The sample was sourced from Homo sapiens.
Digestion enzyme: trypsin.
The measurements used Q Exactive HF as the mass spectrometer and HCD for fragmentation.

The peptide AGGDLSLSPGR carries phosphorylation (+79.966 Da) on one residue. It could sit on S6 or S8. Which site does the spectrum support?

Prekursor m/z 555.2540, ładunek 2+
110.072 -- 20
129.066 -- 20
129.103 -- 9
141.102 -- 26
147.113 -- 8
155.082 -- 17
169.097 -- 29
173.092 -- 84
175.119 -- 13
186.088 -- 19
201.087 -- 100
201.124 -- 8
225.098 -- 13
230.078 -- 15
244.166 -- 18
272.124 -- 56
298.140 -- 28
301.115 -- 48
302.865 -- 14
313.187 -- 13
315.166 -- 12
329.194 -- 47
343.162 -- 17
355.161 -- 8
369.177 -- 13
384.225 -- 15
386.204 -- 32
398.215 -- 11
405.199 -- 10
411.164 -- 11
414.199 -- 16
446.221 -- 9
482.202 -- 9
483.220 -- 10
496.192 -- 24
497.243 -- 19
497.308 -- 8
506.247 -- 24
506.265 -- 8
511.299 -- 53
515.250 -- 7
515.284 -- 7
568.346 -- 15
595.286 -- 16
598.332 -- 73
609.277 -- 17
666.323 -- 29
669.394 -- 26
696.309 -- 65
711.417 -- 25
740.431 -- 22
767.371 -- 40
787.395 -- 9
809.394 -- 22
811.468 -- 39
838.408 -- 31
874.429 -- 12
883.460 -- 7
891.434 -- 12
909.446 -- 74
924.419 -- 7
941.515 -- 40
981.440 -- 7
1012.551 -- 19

The site turns out to be S8: AGGDLSLS(ph)PGR. Ion(s) y4 at 496.192 and y5 at 609.277: match for S8, no match for S6.

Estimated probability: 99%
Fragment matches: y6-H3PO4 598.332, y6 696.309, y5-H3PO4 511.299, b4 301.115, y3 329.194, a5 386.204, y7-H3PO4 711.417, y4 496.192, y7 809.394, b2 129.066, b3 186.088, y5 609.277, internal-GGDL 343.162, b5 414.199, internal-GGD 230.078, y1 175.119, y4-H3PO4 398.215, b6-H2O 483.220, y7++ 405.199, p-H3PO4++ 506.265, y9-H3PO4 883.460, y9 981.440, y8 924.419